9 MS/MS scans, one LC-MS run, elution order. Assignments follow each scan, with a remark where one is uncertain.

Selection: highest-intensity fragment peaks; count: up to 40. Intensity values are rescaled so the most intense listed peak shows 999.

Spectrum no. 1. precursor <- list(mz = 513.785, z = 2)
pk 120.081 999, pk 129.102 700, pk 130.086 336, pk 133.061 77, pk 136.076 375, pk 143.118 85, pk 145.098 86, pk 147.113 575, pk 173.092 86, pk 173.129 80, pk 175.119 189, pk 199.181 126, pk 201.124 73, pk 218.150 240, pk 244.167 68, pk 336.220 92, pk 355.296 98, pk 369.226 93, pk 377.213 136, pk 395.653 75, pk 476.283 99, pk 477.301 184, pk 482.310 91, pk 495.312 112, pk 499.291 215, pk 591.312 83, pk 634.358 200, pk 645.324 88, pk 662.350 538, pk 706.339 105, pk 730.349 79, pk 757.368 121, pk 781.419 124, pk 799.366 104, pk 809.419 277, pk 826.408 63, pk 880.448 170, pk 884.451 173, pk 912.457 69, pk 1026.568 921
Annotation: 120.08 imm. F | 129.10 y1-H2O | 130.09 y1-NH3 | 136.08 imm. Y | 147.11 y1 | 201.12 y2-NH3 | 218.15 y2 | 244.17 a2 | 499.29 b4 | 634.36 a5 | 645.32 b5-NH3 | 662.35 b5 | 781.42 a6 | 809.42 b6 | 880.45 b7 | 884.45 y7 | 1026.57 precursor
Matches:
1. K(me)ELNYFAK (0.90)
Protein: Phosphoglycerate kinase 1 (PGK1, P00558)

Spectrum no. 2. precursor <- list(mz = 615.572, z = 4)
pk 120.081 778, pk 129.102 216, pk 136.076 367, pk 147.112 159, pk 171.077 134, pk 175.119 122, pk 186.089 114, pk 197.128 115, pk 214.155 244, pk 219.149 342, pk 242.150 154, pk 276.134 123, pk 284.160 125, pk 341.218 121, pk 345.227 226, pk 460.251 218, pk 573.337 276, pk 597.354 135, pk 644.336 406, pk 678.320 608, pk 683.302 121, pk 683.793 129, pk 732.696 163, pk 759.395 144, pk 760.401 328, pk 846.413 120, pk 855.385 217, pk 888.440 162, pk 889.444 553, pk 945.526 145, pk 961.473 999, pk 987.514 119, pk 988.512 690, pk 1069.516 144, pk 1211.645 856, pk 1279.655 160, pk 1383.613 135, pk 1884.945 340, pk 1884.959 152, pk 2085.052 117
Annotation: 120.08 imm. F | 129.10 y1-H2O | 136.08 imm. Y | 147.11 y1 | 219.15 a2 | 855.39 y7 | 1069.52 y9 | 1279.66 y11 | 1884.95 y16 | 2085.05 y18
Matches:
1. VFQSLPHENKPLTLSN(deam)YQTNK (0.30)
2. VFQSLPHENKPLTLSNYQTN(deam)K (0.30)
3. VFQSLPHENKPLTLSNYQ(deam)TNK (0.15)
Too few site-determining ions to place the modification firmly.

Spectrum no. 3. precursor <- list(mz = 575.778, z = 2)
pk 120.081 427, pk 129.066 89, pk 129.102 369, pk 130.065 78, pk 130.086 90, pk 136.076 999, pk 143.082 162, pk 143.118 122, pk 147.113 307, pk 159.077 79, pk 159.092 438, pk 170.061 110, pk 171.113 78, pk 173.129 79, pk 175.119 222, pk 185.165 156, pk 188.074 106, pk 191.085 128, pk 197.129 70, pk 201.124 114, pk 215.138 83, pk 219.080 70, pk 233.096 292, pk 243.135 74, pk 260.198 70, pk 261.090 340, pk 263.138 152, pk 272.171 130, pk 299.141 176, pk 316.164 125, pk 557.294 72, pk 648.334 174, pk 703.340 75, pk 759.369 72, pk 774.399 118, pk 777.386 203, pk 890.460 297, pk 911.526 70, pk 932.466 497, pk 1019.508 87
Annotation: 129.10 y1-H2O | 130.09 y1-NH3 | 147.11 y1 | 233.10 a2 | 260.20 y2 | 261.09 b2 | 316.16 y5-NH3++ | 648.33 y5 | 759.37 y6-H2O | 777.39 y6 | 890.46 y7 | 1019.51 y8
Matches:
1. MELQ(deam)EMQLK (0.50)
2. MEIQ(deam)EMQLK (0.50)
The sequence fits with Ile and with Leu.

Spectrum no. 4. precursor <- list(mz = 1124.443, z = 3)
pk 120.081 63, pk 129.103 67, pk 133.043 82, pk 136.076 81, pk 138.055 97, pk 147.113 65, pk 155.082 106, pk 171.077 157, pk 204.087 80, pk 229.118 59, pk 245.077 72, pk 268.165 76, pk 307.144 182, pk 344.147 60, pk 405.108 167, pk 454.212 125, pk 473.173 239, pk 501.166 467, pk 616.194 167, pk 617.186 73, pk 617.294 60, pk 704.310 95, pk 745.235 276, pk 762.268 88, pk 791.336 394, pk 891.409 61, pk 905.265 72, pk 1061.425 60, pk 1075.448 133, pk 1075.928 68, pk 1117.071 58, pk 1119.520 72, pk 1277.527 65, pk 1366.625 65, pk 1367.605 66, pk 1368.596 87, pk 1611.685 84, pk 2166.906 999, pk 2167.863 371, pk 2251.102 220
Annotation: 120.08 imm. F | 129.10 y1-H2O | 133.04 imm. C(cam) | 136.08 imm. Y | 147.11 y1 | 268.17 int. IPG | 307.14 y2 | 344.15 y5-NH3++ | 405.11 int. DEC(cam) | 454.21 y3 | 473.17 a4 | 501.17 b4 | 616.19 b5 | 704.31 y5 | 745.24 b6 | 791.34 y6 | 905.27 b7
Matches:
1. C(pyrocam)EDIDEC(cam)STIPGIC(cam)EGGEC(cam)TNTVSSYFC(cam)K (0.35)

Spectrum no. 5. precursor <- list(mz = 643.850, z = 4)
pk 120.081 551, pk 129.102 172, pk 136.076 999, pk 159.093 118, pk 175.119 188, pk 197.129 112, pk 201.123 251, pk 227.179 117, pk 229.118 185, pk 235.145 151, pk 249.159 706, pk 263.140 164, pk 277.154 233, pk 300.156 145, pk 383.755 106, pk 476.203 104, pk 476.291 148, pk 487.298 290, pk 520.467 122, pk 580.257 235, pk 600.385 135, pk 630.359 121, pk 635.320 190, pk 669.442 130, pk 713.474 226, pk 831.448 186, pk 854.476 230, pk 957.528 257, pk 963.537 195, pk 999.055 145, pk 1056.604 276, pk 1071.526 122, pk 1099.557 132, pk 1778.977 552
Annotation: 120.08 imm. F | 136.08 imm. Y | 175.12 y1 | 201.12 int. VE-CO | 229.12 int. VE | 235.15 int. YV-CO | 249.16 a2 | 263.14 int. YV | 277.15 b2 | 300.16 int. VEA | 487.30 y4 | 600.39 y5 | 713.47 y6 | 854.48 y15++ | 957.53 y8 | 963.54 y17++ | 999.06 y18++ | 1056.60 y9 | 1778.98 y16
Matches:
1. LYVEAAFAGESK(me)HVVEDLIAQIR (0.65)
2. LYVEAAFAGE(me)SKHVVEDLIAQIR (0.20)
Too few site-determining ions to place the modification firmly.
Protein: Neprilysin (MME, P08473)

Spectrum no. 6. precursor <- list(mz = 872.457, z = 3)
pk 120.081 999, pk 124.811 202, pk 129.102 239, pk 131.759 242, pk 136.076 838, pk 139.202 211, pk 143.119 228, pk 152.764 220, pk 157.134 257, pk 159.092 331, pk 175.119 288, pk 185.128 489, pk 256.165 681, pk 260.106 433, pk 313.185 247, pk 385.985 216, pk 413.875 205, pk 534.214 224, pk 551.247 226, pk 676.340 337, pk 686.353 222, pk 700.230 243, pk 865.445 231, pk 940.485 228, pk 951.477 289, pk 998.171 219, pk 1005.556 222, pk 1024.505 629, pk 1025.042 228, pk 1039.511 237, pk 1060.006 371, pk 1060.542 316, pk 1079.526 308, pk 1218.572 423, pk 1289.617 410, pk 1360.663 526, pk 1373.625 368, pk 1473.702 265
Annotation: 120.08 imm. F | 136.08 imm. Y | 157.13 a2 | 175.12 y1 | 185.13 b2 | 256.17 b3 | 313.19 int. ALQ | 1024.51 y9 | 1218.57 y11 | 1289.62 y12 | 1360.66 y13
Matches:
1. IAALQAFADQLIAAGHYAK(fo)GDISSR (0.15)
2. IAALQAFADQLIAAGHYAKGDIS(fo)SR (0.05)
3. IAALQAFADQLIAAGHYAKGDISS(fo)R (0.05)
Too few site-determining ions to place the modification firmly.

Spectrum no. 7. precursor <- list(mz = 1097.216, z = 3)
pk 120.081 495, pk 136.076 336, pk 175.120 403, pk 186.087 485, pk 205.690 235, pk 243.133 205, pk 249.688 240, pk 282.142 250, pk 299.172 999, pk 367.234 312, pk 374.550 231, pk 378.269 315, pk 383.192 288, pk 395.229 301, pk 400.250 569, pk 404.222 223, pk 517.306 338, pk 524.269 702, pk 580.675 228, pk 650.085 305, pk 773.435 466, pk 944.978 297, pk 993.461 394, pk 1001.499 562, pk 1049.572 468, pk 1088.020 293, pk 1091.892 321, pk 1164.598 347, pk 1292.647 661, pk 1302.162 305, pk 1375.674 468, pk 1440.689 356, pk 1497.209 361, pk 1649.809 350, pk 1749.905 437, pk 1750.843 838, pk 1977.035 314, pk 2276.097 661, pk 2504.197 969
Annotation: 120.08 imm. F | 136.08 imm. Y | 175.12 y1 | 186.09 b2 | 243.13 int. LE | 282.14 b3-NH3 | 299.17 b3 | 395.23 b4-NH3 | 404.22 y4 | 517.31 y5 | 524.27 b5-NH3 | 773.44 y7 | 1001.50 y17++ | 1049.57 y9 | 1164.60 y10 | 1292.65 y11 | 1649.81 y14 | 1750.84 y15
Matches:
1. QGLLEFVDITATNHTN(deam)EIQDYLQQLTGAR (0.85)
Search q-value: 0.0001; Protein: Glutaredoxin-1 (GLRX, P35754)

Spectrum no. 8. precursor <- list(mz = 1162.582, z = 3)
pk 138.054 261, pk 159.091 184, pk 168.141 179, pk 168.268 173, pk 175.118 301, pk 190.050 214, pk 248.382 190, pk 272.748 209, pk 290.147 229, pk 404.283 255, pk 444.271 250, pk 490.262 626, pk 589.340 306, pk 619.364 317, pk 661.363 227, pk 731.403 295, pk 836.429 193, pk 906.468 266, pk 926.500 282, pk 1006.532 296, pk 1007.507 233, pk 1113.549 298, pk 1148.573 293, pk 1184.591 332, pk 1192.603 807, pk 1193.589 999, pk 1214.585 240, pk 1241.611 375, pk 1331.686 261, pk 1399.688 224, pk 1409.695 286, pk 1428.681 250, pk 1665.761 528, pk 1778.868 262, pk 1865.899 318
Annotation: 159.09 imm. W | 175.12 y1 | 290.15 y2 | 490.26 y4 | 589.34 y5 | 731.40 y7 | 1006.53 y9 | 1113.55 b9 | 1184.59 b10 | 1192.60 y11 | 1241.61 b11 | 1409.70 b13
Matches:
1. VHWVYQ(deam)LGEAGPAVLSIDEDIGEQFAAVSLDR (0.65)

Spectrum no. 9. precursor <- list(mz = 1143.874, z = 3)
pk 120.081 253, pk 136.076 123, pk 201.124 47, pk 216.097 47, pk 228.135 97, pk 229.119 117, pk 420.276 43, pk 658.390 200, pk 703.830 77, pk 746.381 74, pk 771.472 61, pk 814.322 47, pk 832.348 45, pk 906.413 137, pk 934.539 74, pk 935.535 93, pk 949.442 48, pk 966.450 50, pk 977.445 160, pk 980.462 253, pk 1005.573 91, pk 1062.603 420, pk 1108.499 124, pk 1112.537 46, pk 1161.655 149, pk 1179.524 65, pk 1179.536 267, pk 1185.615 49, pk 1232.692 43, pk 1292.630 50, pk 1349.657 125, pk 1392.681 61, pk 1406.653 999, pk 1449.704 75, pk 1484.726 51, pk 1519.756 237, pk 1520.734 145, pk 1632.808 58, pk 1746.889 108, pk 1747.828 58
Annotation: 120.08 imm. F | 201.12 a2 | 216.10 int. TN | 228.14 int. LN | 229.12 b2 | 703.83 y13++ | 746.38 y6 | 814.32 b8-NH3 | 906.41 y7 | 977.45 y8 | 1108.50 y9 | 1179.52 y10 | 1292.63 y11 | 1349.66 y12 | 1406.65 y13 | 1449.70 y26++ | 1484.73 y27-NH3++ | 1519.76 y14 | 1632.81 y15 | 1746.89 y16
Matches:
1. LDTNSDGQLDFSEFLNLIGGLAMAC(cam)HDSFLK picked at isotope +1 (0.35)
2. LDTNSDGQLDFSEFLN(deam)LIGGLAMAC(cam)HDSFLK (0.20)
3. LDTNSDGQ(deam)LDFSEFLNLIGGLAMAC(cam)HDSFLK (0.15)
4. LDTN(deam)SDGQLDFSEFLNLIGGLAMAC(cam)HDSFLK (0.15)
Protein: Protein S100-A11 (S100A11, P31949)

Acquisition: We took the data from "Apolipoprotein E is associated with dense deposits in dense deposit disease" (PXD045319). Material from Homo sapiens was analysed. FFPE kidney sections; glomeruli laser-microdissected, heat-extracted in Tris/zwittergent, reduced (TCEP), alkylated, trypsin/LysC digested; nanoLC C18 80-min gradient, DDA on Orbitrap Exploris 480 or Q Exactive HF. Conditions of this sample: material: laser-microdissected glomeruli (FFPE kidney biopsy). Digestion protease: trypsin.